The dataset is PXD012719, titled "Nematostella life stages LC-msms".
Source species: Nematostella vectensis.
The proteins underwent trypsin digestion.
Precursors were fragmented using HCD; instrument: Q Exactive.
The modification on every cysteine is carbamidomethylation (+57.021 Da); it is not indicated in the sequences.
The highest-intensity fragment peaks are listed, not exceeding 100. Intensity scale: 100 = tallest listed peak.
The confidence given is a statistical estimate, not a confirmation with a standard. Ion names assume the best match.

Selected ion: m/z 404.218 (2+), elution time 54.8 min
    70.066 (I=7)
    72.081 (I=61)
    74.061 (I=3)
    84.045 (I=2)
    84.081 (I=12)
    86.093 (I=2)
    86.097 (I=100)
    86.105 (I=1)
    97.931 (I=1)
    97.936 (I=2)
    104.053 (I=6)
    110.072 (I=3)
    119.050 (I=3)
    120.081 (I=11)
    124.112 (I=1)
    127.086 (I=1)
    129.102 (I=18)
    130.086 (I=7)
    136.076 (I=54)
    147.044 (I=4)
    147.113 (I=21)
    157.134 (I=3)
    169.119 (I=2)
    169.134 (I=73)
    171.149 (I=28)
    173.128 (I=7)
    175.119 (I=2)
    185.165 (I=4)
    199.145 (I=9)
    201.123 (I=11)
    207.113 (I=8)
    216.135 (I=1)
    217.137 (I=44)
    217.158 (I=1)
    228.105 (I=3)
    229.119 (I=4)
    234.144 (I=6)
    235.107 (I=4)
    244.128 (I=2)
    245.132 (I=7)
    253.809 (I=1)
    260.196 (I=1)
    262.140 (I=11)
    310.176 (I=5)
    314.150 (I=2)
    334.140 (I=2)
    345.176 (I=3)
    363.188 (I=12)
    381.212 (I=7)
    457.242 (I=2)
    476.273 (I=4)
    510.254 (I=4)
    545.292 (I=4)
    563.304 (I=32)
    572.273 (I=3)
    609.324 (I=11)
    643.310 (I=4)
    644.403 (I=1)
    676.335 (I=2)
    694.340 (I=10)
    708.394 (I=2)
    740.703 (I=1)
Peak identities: 147.113 = y1+; 262.140 = y2+; 363.188 = y3+; 476.273 = y4+; 563.304 = y5+; 694.340 = y6+; 245.132 = b2+; 129.102 = y1-H2O+; 130.086 = y1-NH3+; 244.128 = y2-H2O+; 345.176 = y3-H2O+; 545.292 = y5-H2O+; 676.335 = y6-H2O+; 314.150 = b3-H2O+; 643.310 = b6-H2O+; 217.137 = a2+; 173.128 = SL-CO internal; 201.123 = SL internal; 74.061 = imm(T); 84.081 = imm(K-NH3); 86.097 = imm(L/I); 104.053 = imm(M)
Likeliest peptide: LMSLTDK (almost certain)
Modified residues: none
Cleavages seen: 6 of 6
Protein's organism: Nematostella vectensis
Measured neutral mass: 806.421 Da
Likely co-fragmented peptide: VVVEFSK, 2+, precursor 404.23. Ions: 199.145 = b2+; 234.144 = y2+; 381.212 = y3+; 510.254 = y4+; 609.324 = y5+; 708.394 = y6+